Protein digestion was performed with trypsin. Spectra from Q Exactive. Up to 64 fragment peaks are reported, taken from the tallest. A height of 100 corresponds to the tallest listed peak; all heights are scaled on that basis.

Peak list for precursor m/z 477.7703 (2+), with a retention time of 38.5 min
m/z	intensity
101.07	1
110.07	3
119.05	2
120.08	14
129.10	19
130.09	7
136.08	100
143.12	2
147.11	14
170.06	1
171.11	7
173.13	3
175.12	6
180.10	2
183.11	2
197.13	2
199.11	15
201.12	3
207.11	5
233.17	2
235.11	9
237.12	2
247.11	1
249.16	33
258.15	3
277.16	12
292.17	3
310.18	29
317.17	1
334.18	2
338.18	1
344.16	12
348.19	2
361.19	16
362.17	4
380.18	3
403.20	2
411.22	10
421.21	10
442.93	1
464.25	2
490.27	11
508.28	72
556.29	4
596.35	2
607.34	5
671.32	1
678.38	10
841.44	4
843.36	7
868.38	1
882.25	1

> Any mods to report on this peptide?
Nope.

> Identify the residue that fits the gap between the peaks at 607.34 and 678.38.
Gap: 71.04 | Match: alanine (A) | Residue mass: 71.04

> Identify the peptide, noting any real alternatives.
{"IYAVPTYK": "almost certain, 99%"}

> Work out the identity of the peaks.
129.10: y1-H2O+, 130.09: y1-NH3+, 136.08: immonium Y, 143.12: int AV-CO, 147.11: y1+, 171.11: int AV, 197.13: int VP, 199.11: int PT, 207.11: int YA-CO, 235.11: int YA, 249.16: a2+, 277.16: b2+, 292.17: y2-H2O+, 310.18: y2+, 334.18: int YAV, 344.16: int PTY-H2O, 348.19: b3+, 362.17: int PTY, 411.22: y3+, 490.27: y4-H2O+, 508.28: y4+, 607.34: y5+, 678.38: y6+, 841.44: y7+

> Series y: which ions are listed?
y1, y2, y3, y4, y5, y6 and y7.

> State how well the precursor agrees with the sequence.
Error +4.0 ppm vs. calculated m/z 477.7684.